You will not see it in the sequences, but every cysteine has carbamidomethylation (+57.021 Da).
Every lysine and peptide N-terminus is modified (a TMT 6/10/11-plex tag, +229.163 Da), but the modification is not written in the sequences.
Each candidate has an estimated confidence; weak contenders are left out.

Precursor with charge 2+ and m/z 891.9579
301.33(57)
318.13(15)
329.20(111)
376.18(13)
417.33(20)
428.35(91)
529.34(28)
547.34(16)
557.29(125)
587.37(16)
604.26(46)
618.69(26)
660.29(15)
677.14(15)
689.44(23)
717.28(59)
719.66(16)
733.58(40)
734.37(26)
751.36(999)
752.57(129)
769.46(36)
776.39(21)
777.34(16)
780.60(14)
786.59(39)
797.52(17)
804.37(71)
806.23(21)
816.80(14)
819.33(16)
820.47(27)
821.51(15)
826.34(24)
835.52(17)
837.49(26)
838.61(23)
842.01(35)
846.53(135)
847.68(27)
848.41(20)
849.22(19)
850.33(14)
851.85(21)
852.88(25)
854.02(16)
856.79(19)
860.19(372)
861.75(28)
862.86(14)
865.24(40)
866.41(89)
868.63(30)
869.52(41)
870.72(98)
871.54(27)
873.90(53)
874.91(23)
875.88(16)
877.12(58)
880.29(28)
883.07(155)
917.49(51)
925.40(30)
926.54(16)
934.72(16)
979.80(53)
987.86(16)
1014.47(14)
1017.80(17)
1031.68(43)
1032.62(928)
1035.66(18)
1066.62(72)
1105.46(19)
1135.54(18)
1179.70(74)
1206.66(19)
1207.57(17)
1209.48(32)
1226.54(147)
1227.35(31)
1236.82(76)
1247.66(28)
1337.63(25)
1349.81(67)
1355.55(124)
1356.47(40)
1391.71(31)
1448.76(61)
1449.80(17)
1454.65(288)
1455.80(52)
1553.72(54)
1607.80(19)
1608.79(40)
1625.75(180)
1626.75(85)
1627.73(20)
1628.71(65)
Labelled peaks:
301.33,a1
329.20,b1
428.35,b2
557.29,b3
604.26,y5
689.44,a4
717.28,b4
751.36,y6
776.39,a5
804.37,b5
866.41,y7
883.07,prec-H2O^2+
917.49,b6
1032.62,b7
1066.62,y9
1179.70,b8
1209.48,y10-NH3
1226.54,y10
1227.35,y10 iso1
1337.63,y11-H2O
1349.81,b10
1355.55,y11
1356.47,y11 iso1
1448.76,b11
1449.80,b11 iso1
1454.65,y12
1455.80,y12 iso1
1608.79,b12
Proposed peptide: VVECSLDFGLVCR
Probability correct: 99%
Other contenders: nothing close
Modifications: only the fixed ones; Chemical formula: C74[13C]4H128N19[15N]O23S2; Calculated mass: 1781.9007 Da; Precursor mass error: +0.3 ppm; Explained intensity: 59%; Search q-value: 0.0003; From protein: Mucin-5B (MUC5B, Q9HC84); Organism: Homo sapiens; Cleavage: one end was not made by the enzyme; Residues whose order the peaks leave open: G9-L10

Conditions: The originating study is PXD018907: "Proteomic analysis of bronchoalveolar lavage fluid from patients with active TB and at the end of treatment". Species of origin: Homo sapiens. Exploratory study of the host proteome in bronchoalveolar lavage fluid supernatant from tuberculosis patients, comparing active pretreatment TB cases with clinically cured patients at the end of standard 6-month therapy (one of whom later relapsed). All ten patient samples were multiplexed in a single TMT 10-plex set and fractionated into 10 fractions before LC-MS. The sample: material: bronchoalveolar lavage fluid supernatant; mixed groups: active TB pretreatment and end of treatment in one TMT set; extract: albumin and IgG depleted, C18 StageTip fractionated peptides; fraction: fraction 5. Protein cleavage by trypsin. Instrument: Orbitrap Fusion Lumos (fragmentation by CID). The fragment scans are low resolution (about ±0.5 m/z).